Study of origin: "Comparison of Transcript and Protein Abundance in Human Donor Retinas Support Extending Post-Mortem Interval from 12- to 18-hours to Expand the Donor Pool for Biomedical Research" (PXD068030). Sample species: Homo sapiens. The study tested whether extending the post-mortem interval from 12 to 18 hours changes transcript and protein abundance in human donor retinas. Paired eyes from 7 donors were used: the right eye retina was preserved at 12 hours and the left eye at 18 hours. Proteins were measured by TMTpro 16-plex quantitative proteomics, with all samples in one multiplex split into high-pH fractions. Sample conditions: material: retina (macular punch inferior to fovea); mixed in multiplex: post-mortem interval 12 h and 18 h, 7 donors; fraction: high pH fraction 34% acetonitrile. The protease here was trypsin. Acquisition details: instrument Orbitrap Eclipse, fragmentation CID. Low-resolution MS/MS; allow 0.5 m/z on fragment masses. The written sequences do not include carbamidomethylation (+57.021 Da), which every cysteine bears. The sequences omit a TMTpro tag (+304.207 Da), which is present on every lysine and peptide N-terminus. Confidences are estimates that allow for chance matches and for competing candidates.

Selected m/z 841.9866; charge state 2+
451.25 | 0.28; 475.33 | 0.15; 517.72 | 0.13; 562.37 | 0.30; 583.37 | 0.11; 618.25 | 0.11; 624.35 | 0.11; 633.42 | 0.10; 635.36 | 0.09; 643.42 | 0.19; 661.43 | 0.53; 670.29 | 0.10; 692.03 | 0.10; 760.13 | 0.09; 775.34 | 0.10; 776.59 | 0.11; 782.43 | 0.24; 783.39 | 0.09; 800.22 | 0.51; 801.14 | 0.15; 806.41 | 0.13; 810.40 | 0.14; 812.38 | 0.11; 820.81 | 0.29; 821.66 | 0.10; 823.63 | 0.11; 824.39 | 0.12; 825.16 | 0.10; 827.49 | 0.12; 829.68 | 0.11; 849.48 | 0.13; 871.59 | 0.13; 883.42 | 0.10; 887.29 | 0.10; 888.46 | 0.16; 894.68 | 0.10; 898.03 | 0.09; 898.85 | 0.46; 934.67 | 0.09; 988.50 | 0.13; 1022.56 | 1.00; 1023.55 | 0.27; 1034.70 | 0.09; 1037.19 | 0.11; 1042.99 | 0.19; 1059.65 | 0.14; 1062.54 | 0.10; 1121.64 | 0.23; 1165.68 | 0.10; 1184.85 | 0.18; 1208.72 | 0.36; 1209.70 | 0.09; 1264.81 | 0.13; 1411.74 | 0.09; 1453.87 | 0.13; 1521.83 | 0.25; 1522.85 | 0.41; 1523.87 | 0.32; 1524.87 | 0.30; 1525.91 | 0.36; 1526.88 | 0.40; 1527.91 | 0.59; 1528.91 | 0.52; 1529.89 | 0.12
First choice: GLSVPIYMVFPR
Confidence in the match: confident, 99%
Alternatives: none
PTMs: only the fixed ones
Molecular formula: C74[13C]7H128N16[15N]2O18S
Calculated mass: 1681.9550 Da
Precursor mass error: +2.2 ppm
Matched intensity: 30%
Backbone bonds with an ion: 8 of 11
Protein: Vacuolar protein sorting-associated protein 26C (VPS26C, O14972)
Position in protein: 245-256
Taxon: Homo sapiens
Explained peaks:
812.38  y6
1022.56  y8
1121.64  y9
1208.72  y10
475.33  b2
562.37  b3
661.43  b4
871.59  b6
1034.70  b7
1165.68  b8
1264.81  b9
1411.74  b10
643.42  b4-H2O
633.42  a4
1023.55  y8 iso1
1209.70  y10 iso1